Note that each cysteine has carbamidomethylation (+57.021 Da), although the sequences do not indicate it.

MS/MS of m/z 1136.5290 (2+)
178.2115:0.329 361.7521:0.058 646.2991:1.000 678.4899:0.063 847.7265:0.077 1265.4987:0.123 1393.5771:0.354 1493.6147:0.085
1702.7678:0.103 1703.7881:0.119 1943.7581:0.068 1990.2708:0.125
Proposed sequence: QVLDNPLVQQMMNDPENMR
Certainty: 60%
Peak labels:
ion	m/z
y5	646.2991
y10	1265.4987
y11	1393.5771
y14	1702.7678

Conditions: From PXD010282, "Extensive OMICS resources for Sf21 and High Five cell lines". Species in the dataset: Spodoptera frugiperda and Trichoplusia ni. Proteins were cut into peptides with trypsin. The peak lists were processed by MaxQuant, which moves fragments of known charge to their 1+ m/z.